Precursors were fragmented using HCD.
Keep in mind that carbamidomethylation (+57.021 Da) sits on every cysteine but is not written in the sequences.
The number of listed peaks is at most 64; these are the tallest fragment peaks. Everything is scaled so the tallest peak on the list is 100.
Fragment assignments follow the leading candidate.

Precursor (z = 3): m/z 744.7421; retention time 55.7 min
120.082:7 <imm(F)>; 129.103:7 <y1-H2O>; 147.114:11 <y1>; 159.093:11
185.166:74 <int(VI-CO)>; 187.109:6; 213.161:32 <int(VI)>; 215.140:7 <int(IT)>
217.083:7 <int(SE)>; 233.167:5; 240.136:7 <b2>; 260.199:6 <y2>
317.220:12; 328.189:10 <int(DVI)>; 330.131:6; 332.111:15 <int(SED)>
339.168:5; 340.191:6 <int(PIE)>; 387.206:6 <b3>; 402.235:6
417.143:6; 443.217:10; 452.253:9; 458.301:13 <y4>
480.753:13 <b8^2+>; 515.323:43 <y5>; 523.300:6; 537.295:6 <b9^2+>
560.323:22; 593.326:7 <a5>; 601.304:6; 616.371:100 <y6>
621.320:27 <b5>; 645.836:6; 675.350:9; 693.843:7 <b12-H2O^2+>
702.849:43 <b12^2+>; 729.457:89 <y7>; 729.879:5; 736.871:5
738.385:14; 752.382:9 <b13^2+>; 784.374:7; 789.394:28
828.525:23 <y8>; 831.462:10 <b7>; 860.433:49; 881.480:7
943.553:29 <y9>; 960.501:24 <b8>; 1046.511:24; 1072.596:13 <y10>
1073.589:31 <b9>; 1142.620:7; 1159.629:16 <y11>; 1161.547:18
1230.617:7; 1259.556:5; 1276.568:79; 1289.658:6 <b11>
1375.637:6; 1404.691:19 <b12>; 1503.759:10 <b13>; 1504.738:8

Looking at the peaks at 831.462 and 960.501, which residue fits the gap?
Between the peaks lies a gap of 129.039, matching glutamate (E), for which the residue mass is 129.043.

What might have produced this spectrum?
[Gln->pyro-Glu]-QKFPHPIEISEDVITGPTIK
P(correct): 99%

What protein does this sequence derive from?
Natural cytotoxicity triggering receptor 3 ligand 1 (NCR3LG1, Q68D85), residues 182 to 201.

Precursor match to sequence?
The m/z should be 744.7352 in theory, so the error is +9.3 ppm.

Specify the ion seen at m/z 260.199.
At m/z 260.199 the ion is y2, which denotes the last 2 residues (IK), charge 1+.